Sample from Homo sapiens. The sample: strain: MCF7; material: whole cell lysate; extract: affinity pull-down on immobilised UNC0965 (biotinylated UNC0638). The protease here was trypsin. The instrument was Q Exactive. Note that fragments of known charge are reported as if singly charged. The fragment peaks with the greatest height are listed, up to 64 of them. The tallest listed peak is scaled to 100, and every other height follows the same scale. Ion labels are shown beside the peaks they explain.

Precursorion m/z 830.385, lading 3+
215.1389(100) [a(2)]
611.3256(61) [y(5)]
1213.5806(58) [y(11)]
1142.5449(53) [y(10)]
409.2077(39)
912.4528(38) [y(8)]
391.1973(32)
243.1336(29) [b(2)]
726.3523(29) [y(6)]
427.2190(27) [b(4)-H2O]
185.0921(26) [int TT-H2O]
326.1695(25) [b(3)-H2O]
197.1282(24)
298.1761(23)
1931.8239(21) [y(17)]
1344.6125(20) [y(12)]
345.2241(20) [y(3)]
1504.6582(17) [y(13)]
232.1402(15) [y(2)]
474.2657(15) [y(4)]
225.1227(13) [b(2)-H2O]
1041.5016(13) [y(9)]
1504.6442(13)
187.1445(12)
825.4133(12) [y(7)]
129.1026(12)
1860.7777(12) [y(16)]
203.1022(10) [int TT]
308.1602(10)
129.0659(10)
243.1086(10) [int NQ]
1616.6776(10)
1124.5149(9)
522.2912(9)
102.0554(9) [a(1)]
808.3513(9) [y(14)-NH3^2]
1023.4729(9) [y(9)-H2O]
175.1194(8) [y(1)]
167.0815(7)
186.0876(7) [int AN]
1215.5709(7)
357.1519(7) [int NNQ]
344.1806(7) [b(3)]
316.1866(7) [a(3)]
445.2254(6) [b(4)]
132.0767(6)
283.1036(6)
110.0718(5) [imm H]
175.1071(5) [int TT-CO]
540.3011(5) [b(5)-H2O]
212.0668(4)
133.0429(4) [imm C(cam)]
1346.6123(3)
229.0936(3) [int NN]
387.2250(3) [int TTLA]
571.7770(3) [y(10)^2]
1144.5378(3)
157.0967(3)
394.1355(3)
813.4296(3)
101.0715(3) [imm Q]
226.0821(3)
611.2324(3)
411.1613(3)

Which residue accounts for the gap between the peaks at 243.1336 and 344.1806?
Difference 101.0470, in line with threonine (T) (residue mass 101.0477).

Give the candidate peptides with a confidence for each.
* EITTLANNQC[Carbamidomethyl]MATESVDHELGR	99%

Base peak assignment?
m/z 215.1389 is due to a(2), that is, the first 2 residues (EI), charge 1+, minus CO.

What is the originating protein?
Histone-lysine N-methyltransferase EHMT1 (EHMT1, Q9H9B1), residues 531 to 552.

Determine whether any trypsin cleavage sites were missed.
Missed sites: 0.